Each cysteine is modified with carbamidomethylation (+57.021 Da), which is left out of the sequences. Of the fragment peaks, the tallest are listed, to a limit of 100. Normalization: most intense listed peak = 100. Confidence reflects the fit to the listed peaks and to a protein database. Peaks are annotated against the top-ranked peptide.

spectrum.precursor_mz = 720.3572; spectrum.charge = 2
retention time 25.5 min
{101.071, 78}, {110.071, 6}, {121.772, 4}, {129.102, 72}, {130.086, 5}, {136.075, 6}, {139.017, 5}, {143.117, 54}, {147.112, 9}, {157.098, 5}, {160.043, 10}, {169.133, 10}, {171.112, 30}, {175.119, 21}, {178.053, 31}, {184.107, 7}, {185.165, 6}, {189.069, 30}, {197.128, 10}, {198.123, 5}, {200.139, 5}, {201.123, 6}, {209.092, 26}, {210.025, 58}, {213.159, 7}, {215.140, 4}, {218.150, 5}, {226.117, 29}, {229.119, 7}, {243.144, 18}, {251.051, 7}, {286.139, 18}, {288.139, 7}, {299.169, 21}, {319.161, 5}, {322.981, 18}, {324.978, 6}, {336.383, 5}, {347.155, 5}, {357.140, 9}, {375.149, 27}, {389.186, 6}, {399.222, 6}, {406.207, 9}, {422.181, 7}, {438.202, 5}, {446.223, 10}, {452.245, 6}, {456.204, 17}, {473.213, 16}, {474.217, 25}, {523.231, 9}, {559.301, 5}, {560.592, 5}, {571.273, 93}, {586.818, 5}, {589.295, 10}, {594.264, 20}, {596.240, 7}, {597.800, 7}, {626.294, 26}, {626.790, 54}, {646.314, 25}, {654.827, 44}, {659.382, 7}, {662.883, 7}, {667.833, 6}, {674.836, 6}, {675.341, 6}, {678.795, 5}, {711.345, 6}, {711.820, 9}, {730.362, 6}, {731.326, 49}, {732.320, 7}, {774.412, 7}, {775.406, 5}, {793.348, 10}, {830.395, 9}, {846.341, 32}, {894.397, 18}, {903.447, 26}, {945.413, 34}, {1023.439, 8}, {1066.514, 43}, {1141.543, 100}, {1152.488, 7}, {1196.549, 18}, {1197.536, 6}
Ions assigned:
ion	m/z
y1	175.119
y3	422.181
y4	523.231
y5	594.264
y6	731.326
y7	846.341
y8	945.413
y8^2+	473.213
y10	1141.543
y10^2+	571.273
b2	171.112
b3	299.169
y11-18^2+	626.294
y11-17^2+	626.790
a2	143.117
parent-18^2+	711.345
Q immonium	101.071
H immonium	110.071
Proposed peptide: GLQPVVDHATCSR (prob. 0.99)
Modified residues: only the fixed ones
Molecular formula: C59H98N20O20S
Share of listed intensity explained: 42%
Cleavages seen: 9 of 12
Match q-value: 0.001
Neutral mass: 1438.700 Da
Stretches of unproven order: G1-L2, P4-V5, C11-S12

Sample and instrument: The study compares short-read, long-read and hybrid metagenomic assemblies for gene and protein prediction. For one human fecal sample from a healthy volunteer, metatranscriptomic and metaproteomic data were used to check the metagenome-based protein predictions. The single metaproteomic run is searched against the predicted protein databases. Experimental condition: organism: human gut metagenome; material: feces; clinical group: healthy; extract: protein fraction from sequential DNA/RNA/protein extraction, in-gel tryptic digest. The proteins were cleaved with trypsin. Instrument = Q Exactive HF.